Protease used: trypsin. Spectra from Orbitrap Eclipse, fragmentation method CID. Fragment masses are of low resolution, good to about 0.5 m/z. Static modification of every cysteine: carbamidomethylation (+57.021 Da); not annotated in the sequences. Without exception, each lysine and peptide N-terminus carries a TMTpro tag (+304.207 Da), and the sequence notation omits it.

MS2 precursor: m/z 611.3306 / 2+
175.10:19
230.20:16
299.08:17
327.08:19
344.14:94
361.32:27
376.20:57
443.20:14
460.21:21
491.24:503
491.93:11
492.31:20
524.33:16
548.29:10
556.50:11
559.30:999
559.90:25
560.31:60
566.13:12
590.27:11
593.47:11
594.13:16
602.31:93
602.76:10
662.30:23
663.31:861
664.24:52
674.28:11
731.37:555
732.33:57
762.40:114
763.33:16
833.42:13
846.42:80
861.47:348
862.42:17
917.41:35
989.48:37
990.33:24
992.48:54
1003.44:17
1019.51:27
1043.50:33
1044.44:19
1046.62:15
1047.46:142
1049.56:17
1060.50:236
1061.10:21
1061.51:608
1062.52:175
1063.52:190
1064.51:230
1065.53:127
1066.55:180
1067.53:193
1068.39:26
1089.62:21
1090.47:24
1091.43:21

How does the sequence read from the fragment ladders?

Precursor m/z = 611.3306, charge = 2+, neutral mass = 1220.647 Da.

The y ladder begins at 19.018 (water plus a proton) and is read from the C-terminus:
y1 175.10: +156.08 = R
y2 361.32: +186.22 = W
y3 460.21: +98.89 = V
y4 559.30: +99.09 = V
y6 731.37: +172.07 = tentatively A + T, or D + G, order unknown
y7 846.42: +115.05 = D
From the final y ion to the whole peptide (MH+): 375.23 = A with the terminal +304.21

Take a proton (1.007) as the start and read the b series from the N-terminus:
b1 376.20: +375.19 = A with the terminal +304.21
b2 491.24: +115.04 = D
b4 663.31: +172.07 = tentatively A + T, or D + G, order unknown
b5 762.40: +99.09 = V
b6 861.47: +99.07 = V
b7 1047.46: +185.99 = W
What remains between the final b ion and the whole peptide (MH+, less water)? 156.18 = R

Together the steps give AD<gap 172.07>VVWR, with each open stretch written as its mass.

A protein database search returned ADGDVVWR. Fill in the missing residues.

172.07 = GD (calculated 172.048)
Peptide mass: 1220.647 Da (calculated).

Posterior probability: 0.99
Assignments: y1 (175.10) | y2-17 (344.14) | y2 (361.32) | b1 (376.20) | y3 (460.21) | b2 (491.24) | y4 (559.30) | precursor-18^2 (602.31) | b4 (663.31) | b4 isotope (664.24) | y6 (731.37) | y6 isotope (732.33) | b5 (762.40) | b5 isotope (763.33) | y7 (846.42) | b6 (861.47) | b6 isotope (862.42) | a7 (1019.51) | b7 (1047.46)